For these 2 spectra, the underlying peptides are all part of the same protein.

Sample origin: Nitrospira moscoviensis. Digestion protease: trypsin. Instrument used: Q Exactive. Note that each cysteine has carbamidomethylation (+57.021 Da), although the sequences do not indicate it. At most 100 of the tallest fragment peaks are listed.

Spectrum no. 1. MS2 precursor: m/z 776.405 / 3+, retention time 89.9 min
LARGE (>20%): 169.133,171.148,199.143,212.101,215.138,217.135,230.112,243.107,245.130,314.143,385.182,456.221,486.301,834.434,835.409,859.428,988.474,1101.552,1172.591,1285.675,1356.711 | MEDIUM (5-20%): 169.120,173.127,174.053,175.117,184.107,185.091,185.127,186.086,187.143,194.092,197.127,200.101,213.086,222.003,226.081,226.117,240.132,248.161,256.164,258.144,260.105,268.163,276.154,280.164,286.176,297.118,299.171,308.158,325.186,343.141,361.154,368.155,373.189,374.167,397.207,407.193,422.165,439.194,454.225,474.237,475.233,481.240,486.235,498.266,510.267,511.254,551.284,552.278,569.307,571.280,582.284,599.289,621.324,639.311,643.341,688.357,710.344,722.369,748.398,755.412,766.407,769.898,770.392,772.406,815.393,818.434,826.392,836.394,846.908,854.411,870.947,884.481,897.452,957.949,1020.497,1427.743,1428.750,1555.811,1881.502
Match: LMQTIANQAAIAIEHTTLMEK
Conf.: secure, 99%
Peaks accounted for:
276.154 → y2
407.193 → y3
621.324 → y5
722.369 → y6
859.428 → y7
988.474 → y8
1101.552 → y9
551.284 → y9^2+
1172.591 → y10
1285.675 → y11
643.341 → y11^2+
1356.711 → y12
1427.743 → y13
1555.811 → y14
870.947 → y16^2+
245.130 → b2
373.189 → b3
474.237 → b4
772.406 → b7
258.144 → y2-H2O
769.898 → y14-NH3^2+
456.221 → b4-H2O
569.307 → b5-H2O
217.135 → a2
770.392 → precursor-H2O^3+
256.164 → internal-AAI
268.163 → internal-TIA-H2O
286.176 → internal-TIA
299.171 → internal-IAN
314.143 → internal-ANQ
343.141 → internal-MQT-H2O
361.154 → internal-MQT
368.155 → internal-EHT
385.182 → internal-ANQA
481.240 → internal-IEHT
1428.750 → y13 13C

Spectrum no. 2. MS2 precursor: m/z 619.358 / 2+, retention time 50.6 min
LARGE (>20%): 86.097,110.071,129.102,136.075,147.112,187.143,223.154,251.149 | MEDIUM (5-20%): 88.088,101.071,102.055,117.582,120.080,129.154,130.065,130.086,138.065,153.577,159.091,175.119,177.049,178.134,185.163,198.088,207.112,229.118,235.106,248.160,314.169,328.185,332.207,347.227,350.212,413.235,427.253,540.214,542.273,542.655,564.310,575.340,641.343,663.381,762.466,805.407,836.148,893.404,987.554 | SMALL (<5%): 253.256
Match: HIVDVVVEVTK
Conf.: secure, 99%
Peaks accounted for:
147.112 → y1
248.160 → y2
347.227 → y3
575.340 → y5
987.554 → y9
251.149 → b2
350.212 → b3
564.310 → b5
663.381 → b6
129.102 → y1-H2O
130.086 → y1-NH3
332.207 → b3-H2O
223.154 → a2
229.118 → internal-VE
314.169 → internal-VDV
328.185 → internal-IVD
413.235 → internal-VDVV
427.253 → internal-IVDV
86.097 → imm(L/I)
102.055 → imm(E)
110.071 → imm(H)

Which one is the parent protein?
ANTAR domain-containing protein (NITMOv2_1249, A0A0K2GAP7).

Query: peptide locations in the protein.
HIVDVVVEVTK (44-54), LMQTIANQAAIAIEHTTLMEK (331-351).

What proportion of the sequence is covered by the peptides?
8%, that is 32 of 420 residues.